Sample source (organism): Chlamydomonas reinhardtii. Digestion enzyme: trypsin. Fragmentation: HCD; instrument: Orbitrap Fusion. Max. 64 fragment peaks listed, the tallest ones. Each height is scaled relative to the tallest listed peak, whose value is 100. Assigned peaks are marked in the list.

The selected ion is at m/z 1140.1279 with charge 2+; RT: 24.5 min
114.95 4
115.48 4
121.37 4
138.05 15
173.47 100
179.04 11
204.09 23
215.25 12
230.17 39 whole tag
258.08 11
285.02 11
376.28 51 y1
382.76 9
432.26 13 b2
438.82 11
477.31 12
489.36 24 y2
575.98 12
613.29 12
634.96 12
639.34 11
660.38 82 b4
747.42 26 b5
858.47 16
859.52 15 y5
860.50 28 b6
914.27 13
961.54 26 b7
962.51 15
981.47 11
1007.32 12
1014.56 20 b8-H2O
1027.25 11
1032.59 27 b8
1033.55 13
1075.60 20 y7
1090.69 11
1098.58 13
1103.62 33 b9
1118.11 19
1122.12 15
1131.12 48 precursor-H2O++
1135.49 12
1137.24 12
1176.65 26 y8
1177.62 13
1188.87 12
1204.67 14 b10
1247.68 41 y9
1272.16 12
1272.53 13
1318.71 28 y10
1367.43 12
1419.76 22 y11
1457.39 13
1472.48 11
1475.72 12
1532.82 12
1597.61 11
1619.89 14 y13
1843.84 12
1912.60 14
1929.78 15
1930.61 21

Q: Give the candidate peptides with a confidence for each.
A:
1. (+229.16)-TTLDSLTAATSENQQLK(+229.16)	0.99

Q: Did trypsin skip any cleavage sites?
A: Count: 0.